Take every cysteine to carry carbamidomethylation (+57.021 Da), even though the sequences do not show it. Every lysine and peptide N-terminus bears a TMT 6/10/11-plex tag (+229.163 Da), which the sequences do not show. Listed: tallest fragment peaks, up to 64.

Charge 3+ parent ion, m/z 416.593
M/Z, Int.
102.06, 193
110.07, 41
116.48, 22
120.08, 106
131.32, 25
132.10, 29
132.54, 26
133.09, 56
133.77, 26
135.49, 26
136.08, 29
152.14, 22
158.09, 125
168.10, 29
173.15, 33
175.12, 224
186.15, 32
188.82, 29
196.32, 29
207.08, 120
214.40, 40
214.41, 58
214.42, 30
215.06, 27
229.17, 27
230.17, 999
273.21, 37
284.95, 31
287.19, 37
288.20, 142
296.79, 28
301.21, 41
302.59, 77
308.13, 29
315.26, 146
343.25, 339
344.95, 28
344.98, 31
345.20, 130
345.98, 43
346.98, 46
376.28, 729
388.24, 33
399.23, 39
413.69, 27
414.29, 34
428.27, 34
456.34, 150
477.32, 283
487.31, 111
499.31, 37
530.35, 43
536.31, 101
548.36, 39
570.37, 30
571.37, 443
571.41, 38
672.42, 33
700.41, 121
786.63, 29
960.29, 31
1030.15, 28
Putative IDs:
- LLDEATK, probability 98%
Theoretical neutral mass: 1246.7538 Da | Share of listed intensity explained: 59% | Bond coverage: 6 of 6 | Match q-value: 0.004 | Organism: Mus musculus | Neutral mass: 1246.757 Da
Marked peaks:
- 376.28: y1 +K
- 477.32: y2 +T
- 548.36: y3 +A
- 343.25: b1 +L
- 456.34: b2 +L
- 571.37: b3 +D
- 700.41: b4 +E
- 530.35: y3-H2O
- 315.26: a1
- 672.42: a4
- 102.06: imm. E
- 230.17: tag ion

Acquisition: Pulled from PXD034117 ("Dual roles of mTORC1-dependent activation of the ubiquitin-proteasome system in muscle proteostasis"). Sampled organism(s): Mus musculus. Recorded for this sample: material: skeletal muscle. The peptides come from proteins digested with trypsin. The experiment used Q Exactive HF as its mass spectrometer.